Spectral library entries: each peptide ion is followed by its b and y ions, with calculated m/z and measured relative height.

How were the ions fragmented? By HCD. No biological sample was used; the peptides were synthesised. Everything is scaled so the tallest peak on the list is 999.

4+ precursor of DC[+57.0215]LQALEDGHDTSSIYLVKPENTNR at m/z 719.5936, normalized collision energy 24
276.065	717	b2
365.678	22	y6 2+
389.149	174	b3
429.725	33	y7 2+
479.259	11	y8 2+
517.208	76	b4
535.801	22	y9 2+
570.243	11	b10 2+
588.245	76	b5
617.333	43	y10 2+
625.318	11	y16 3+
644.325	65	y17 3+
682.668	76	y18 3+
701.329	22	b6
717.391	11	y12 2+
725.682	195	y19 3+
730.348	206	y6
763.377	380	y20 3+
787.056	836	y21 3+
811.431	33	y14 2+
829.742	771	y22 3+
858.443	87	y7
867.437	999	y23 3+
868.944	43	y15 2+
903.386	11	b16 2+
937.474	22	y16 2+
957.511	22	y8
965.984	22	y17 2+
1023.498	33	y18 2+
1088.019	22	y19 2+
1144.561	11	y20 2+
1180.080	11	y21 2+

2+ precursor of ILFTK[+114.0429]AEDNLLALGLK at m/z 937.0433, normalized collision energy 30
147.113	100	y1
227.175	490	b2
260.197	90	y2
317.218	509	y3
374.244	160	b3
430.302	290	y4
475.292	90	b4
501.340	370	y5
614.424	140	y6
699.901	300	y12 2+
717.429	130	b5
727.508	70	y7
750.425	460	y13 2+
788.466	100	b6
823.959	579	y14 2+
841.551	200	y8
880.501	250	y15 2+
917.509	60	b7
956.578	280	y9
1085.620	559	y10
1146.579	30	b9
1156.657	999	y11
1259.663	40	b10
1372.747	40	b11
1398.795	230	y12
1443.784	50	b12
1499.843	150	y13
1646.911	80	y14

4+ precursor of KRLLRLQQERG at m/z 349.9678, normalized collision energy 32
232.140	711	y2
256.189	34	b4 2+
260.857	135	b6 3+
334.240	68	b5 2+
361.183	999	y3
390.782	559	b6 2+
423.590	779	y10 3+
443.746	372	y7 2+
454.811	626	b7 2+
489.242	390	y4
500.288	339	y8 2+
511.371	102	b4
556.830	372	y9 2+
617.300	85	y5
730.384	51	y6